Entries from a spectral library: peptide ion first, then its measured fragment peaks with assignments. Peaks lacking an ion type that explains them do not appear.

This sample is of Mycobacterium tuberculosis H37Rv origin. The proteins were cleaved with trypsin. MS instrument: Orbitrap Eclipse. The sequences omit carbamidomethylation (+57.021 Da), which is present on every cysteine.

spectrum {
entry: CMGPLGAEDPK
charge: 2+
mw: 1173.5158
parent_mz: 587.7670
127.087: 5% "GP-CO internal"
129.066: 2% "GA internal"
129.102: 9% "y1-H2O"
130.087: 3% "y1-NH3"
133.043: 14% "a1"
147.113: 9% "y1"
155.082: 11% "GP internal"
183.150: 9% "PL-CO internal"
211.144: 5% "PL internal"
226.155: 13% "y2-H2O"
244.166: 100% "y2"
264.084: 43% "a2"
268.166: 10% "GPL internal"
292.078: 17% "b2"
339.204: 4% "PLGA internal"
349.101: 29% "b3"
359.192: 4% "y3"
373.137: 3% "GAED internal"
488.237: 6% "y4"
583.273: 27% "PLGAED internal"
616.295: 31% "y6"
729.373: 9% "y7"
826.430: 29% "y8"
883.450: 75% "y9"
913.354: 6% "b9-H2O"
1014.493: 9% "y10"
}
Reliability: 99%

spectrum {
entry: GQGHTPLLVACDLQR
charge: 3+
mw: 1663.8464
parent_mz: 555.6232
110.071: 8% "imm(H)"
158.092: 6% "a2"
175.119: 38% "y1"
286.154: 11% "y2-NH3"
303.176: 6% "y2"
346.166: 10% "y5++"
347.102: 5% "ACD internal"
402.722: 6% "b8++"
416.263: 28% "y3"
463.205: 6% "b5-H2O"
481.216: 15% "b5"
531.289: 29% "y4"
691.331: 80% "y5"
762.359: 100% "y6"
786.430: 18% "b8-H2O"
804.440: 49% "b8"
861.427: 33% "y7"
903.513: 7% "b9"
}
Reliability: 99%